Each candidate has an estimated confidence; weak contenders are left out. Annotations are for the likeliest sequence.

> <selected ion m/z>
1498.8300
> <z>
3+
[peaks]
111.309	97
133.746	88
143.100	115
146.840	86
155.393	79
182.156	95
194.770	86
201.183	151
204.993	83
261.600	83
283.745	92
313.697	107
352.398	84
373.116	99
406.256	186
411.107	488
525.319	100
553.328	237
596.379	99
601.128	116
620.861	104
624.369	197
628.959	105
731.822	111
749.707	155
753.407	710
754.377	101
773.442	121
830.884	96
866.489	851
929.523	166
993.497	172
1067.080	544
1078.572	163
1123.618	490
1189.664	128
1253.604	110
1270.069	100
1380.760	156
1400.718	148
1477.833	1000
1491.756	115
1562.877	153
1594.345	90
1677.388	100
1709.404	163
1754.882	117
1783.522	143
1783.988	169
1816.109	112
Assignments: y9+ 993.50 | y12+ +FFI 1400.72 | b1+ +[+304.2054]-T 406.26 | b2+ +F 553.33 | b3+ +A 624.37 | b4+ +E 753.41 | b5+ +I 866.49 | b7+ +PN[+0.9840] 1078.57 | b14++ 1067.08 | b15++ +I 1123.62 | y26-NH3++ 1562.88 | a3+ 596.38
Top candidate: [+304.2054]-TFAEIPN[+0.9840]GFAAFK[+304.2054]EIPAGGLVQLLFFIGVLESSVM[+15.9949]R
Confidence: 0.85
Competing matches: anything else, 0.15
Mods: an iTRAQ 8-plex tag on the N-terminus, deamidation on N7, an iTRAQ 8-plex tag on K13 and oxidation on M35
Elemental formula: C197[13C]14H329N47[15N]2O56S
Monoisotopic mass: 4493.4534 Da
Error: +3.3 ppm
Explained intensity: 42%
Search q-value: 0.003
Measured neutral mass: 4493.468 Da

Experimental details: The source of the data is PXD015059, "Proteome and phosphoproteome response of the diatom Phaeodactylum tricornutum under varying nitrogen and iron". The material is from Phaeodactylum tricornutum. Experimental condition: material: cells. Enzymatic digestion was performed using trypsin. The data come from LTQ Orbitrap Velos.